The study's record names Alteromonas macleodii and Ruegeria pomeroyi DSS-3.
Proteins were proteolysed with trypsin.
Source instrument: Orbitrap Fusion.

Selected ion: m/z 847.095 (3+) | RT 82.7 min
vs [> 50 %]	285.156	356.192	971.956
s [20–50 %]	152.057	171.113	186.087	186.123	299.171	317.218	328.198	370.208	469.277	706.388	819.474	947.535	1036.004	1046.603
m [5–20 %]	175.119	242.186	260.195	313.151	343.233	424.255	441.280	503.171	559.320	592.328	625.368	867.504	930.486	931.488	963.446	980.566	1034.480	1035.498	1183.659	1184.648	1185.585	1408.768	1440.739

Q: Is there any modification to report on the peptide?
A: Reportable modification: yes; carbamidomethylation on C10 and carbamidomethylation on C12.

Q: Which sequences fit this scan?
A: AVNALKPMNC[Carbamidomethyl]PC[Carbamidomethyl]HVQIFNQGLK (0.99)

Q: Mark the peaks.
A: b2 171.113 | NA internal 186.087 | y2-H2O 242.186 | y2 260.195 | b3 285.156 | NAL internal 299.171 | y3 317.218 | a4 328.198 | b4 356.192 | a5 441.280 | b5 469.277 | PMNC[Carbamidomethyl] internal 503.171 | y5 559.320 | y10 2+ 592.328 | y6 706.388 | y7 819.474 | y8 947.535 | y16-NH3 2+ 963.446 | y16 2+ 971.956 | y17 2+ 1036.004 | y9 1046.603 | y10 1183.659 | y12 1440.739

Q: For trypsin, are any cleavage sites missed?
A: No site was missed.

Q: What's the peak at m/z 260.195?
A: Assignment for m/z 260.195: y2, i.e. the last 2 residues (LK), charge 1+.

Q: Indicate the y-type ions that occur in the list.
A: y2, y3, y5, y6, y7, y8, y9, y10, y12, y16 and y17.

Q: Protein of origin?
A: Threonine--tRNA ligase (thrS, Q5LTX8, Ruegeria pomeroyi), residues 335 to 356.